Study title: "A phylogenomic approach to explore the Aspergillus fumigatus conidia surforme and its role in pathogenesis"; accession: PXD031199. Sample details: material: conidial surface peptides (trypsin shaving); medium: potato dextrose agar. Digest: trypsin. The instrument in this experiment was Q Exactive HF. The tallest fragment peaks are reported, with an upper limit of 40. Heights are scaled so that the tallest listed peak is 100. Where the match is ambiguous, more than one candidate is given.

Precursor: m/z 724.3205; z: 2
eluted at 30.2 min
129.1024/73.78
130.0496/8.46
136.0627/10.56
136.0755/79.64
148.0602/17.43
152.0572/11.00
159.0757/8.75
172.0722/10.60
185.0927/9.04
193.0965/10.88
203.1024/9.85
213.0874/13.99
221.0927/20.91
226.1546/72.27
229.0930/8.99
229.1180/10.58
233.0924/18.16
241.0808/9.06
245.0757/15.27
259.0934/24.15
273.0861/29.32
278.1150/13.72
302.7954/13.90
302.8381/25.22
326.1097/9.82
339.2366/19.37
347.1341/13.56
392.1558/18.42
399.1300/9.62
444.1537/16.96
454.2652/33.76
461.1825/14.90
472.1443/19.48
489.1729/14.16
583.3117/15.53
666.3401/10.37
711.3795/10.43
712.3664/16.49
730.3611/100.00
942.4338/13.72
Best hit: YGGNNPDPKLDEE
Conf.: 0.99
Chemical formula: C61H90N16O25
Calculated mass: 1446.6263 Da
Precursor mass error: +0.1 ppm
Matched intensity: 48%
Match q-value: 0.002
Residues the ladder does not order: Y1-G2, P6-D7, P8-E12
Annotated peaks: y1-H2O at 130.0496, imm(Y) at 136.0755, y1 at 148.0602, a2 at 193.0965, b2 at 221.0927, internal GGN at 229.0930, y2-H2O at 259.0934, b3 at 278.1150, internal PKL at 339.2366, b4 at 392.1558, internal DPKL at 454.2652, b5-NH3 at 489.1729, internal PKLDE at 583.3117, internal PDPKLD at 666.3401, y6 at 730.3611, y8 at 942.4338